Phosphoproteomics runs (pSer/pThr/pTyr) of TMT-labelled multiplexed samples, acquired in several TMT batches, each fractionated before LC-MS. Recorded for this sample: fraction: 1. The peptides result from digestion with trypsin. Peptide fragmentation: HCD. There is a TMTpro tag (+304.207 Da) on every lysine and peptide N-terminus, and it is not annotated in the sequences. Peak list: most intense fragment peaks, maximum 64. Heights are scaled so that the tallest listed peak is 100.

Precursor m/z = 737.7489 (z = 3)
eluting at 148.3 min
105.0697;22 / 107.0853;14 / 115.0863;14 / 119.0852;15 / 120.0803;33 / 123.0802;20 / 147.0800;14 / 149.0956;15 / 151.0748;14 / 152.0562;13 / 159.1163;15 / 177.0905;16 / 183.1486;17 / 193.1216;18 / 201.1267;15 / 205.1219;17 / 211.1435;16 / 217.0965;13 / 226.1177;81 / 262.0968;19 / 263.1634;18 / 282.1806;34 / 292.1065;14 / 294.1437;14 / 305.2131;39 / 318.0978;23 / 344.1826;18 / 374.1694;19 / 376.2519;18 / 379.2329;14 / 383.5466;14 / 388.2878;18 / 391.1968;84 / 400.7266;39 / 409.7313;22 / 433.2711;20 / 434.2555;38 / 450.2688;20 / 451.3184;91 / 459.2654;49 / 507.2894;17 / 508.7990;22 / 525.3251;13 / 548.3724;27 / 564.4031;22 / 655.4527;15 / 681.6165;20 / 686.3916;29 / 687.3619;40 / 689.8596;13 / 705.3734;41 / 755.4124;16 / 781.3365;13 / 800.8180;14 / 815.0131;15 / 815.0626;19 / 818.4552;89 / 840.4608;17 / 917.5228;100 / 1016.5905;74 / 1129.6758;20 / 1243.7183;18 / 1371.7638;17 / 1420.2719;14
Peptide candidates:
1) EPSSLVVINQPAPIAPQF - 99%
PTMs: only the fixed ones; Formula: C96[13C]7H164N22[15N]2O29; Precursor mass error: -1.0 ppm; Bond coverage: 10 of 17; Peptide ends: one end was not made by the enzyme
Peak annotations: 120.0803: F immonium; 282.1806: int(API); 294.1437: y2; 305.2131: tag ion; 374.1694: y3-NH3; 379.2329: int(PAPI); 391.1968: y3; 434.2555: b1; 450.2688: int(PAPIA); 507.2894: int(PIAPQ); 687.3619: b4-H2O; 705.3734: b4; 818.4552: b5; 840.4608: y8; 917.5228: b6; 1016.5905: b7; 1129.6758: b8; 1243.7183: b9; 1371.7638: b10